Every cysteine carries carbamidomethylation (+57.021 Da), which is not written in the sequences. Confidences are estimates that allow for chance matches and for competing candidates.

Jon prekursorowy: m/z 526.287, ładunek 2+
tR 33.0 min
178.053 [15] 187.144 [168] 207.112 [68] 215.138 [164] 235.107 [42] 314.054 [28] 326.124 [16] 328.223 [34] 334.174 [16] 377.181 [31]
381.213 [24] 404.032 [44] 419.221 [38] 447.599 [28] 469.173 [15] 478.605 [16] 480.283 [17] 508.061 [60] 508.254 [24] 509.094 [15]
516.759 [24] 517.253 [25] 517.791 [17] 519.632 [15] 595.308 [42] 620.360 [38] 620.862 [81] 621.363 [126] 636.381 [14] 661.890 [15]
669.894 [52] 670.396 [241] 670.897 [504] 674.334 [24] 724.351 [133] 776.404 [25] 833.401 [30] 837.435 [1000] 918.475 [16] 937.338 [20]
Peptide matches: {"TILEDVSFK": 0.99}
Mods: none; Theoretical neutral mass: 1050.5597 Da; Share of listed intensity explained: 53%; Bonds covered: 5 of 8; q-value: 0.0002; Neutral mass: 1050.559 Da; Residues the ladder does not order: T1-I2, S7-K9
Fragment matches: 381.21: y3; 480.28: y4; 595.31: y5; 724.35: y6; 837.44: y7; 419.22: y7^2; 215.14: b2; 328.22: b3; 187.14: a2; 207.11: int. SF-CO; 235.11: int. SF; 334.17: int. VSF

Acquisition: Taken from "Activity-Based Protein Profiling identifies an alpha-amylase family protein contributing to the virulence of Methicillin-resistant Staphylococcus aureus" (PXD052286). Species of origin: Staphylococcus aureus. Conditions of this sample: strain: USA300 JE2; material: cells; medium: tryptic soy agar with 100 mM MgCl2; time: 24 h growth; extract: streptavidin enrichment of probe-labelled proteins. The peptides result from digestion with trypsin. Instrument: LTQ Orbitrap, CID.